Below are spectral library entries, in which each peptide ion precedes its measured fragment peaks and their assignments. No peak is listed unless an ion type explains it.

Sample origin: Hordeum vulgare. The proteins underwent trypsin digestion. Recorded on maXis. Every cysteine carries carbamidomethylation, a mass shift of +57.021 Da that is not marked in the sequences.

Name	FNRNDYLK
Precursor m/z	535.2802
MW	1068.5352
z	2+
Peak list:
peak 647.295 999 "b5"
peak 810.360 445 "b6"
peak 923.443 216 "b7"
peak 423.265 161 "y3"
peak 895.449 136 "a7"
peak 260.201 112 "y2"
peak 418.222 108 "b3"
peak 500.226 86 "int NRND"
peak 630.268 55 "b5-NH3"
peak 782.366 44 "a6"
peak 262.125 44 "b2"
peak 386.183 43 "int RND"
peak 793.331 37 "b6-NH3"
peak 538.286 31 "y4"
peak 504.272 29 "a4"
peak 532.269 29 "b4"
END
Certainty: confident

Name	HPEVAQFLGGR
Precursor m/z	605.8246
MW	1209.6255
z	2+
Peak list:
peak 346.154 999 "b3-H2O"
peak 748.412 593 "y7"
peak 847.484 553 "y8"
peak 976.527 396 "y9"
peak 326.174 333 "int PEV"
peak 402.251 314 "y4"
peak 1073.579 289 "y10"
peak 397.210 252 "int PEVA"
peak 677.379 215 "y6"
peak 289.161 150 "y3"
peak 299.174 143 "int VAQ"
peak 525.269 118 "int PEVAQ"
peak 534.267 116 "b5"
peak 445.228 102 "b4-H2O"
peak 272.140 98 "y3-NH3"
END
Certainty: confident

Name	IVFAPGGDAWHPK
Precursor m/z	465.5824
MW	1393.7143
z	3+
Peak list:
peak 867.414 999 "y8"
peak 327.131 847 "int PGGD"
peak 381.227 832 "y3"
peak 638.343 698 "y5"
peak 360.231 496 "b3"
peak 964.472 391 "y9"
peak 482.740 377 "y9++"
peak 567.308 359 "y4"
peak 431.269 294 "b4"
peak 810.422 274 "b9-H2O"
peak 363.214 230 "y3-H2O"
peak 301.114 164 "int GGDA"
END
Certainty: confident

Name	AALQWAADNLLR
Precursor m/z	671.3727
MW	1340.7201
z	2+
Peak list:
peak 772.435 999 "y7"
peak 701.398 692 "y6"
peak 958.516 525 "y8"
peak 570.307 349 "b5"
peak 515.334 320 "y4"
peak 630.359 270 "y5"
peak 384.226 238 "b4"
peak 329.163 176 "int WAA"
peak 313.188 158 "int ALQ"
peak 499.266 147 "int ALQW"
peak 288.206 129 "y2"
peak 428.231 111 "int LQW"
peak 457.223 91 "int QWAA"
peak 641.348 79 "b6"
END
Certainty: confident